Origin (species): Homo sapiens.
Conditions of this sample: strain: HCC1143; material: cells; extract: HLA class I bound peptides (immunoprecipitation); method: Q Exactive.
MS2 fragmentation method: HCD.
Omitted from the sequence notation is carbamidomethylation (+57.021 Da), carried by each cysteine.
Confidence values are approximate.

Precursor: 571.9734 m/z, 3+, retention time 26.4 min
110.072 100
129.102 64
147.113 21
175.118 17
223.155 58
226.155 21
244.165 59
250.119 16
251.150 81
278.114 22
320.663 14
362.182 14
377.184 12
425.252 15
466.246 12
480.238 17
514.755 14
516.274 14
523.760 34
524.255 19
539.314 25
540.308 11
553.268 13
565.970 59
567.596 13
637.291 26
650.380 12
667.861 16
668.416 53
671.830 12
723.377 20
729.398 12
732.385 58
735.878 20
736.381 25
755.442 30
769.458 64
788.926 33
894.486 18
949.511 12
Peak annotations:
ion	m/z
y1	147.113
y2	244.165
y6	668.416
y7	755.442
y9	949.511
y10^2	539.314
y13^2	667.861
y14^2	732.385
y15^2	788.926
b2	251.150
b6	637.291
b9^2	480.238
b10^2	523.760
b13^2	671.830
b14^2	735.878
y1-H2O	129.102
y2-H2O	226.155
y14-H2O^2	723.377
b3-H2O	362.182
b10-H2O^2	514.755
a2	223.155
precursor-H2O^3	565.970
internal PAQK	425.252
H immonium	110.072
b14^2 M+1	736.381
Matches:
1. HLEAADKGHSPAQKPK [high, 99%]
Monoisotopic mass: 1712.8958 Da
Precursor error: +1.5 ppm
Bond coverage: 10 of 15
Protein match: Zinc finger protein 638 (ZNF638, Q14966)
Residues: 596-611
Measured neutral mass: 1712.898 Da
Stretches of unproven order: A4-D6, G8-H9, P11-Q13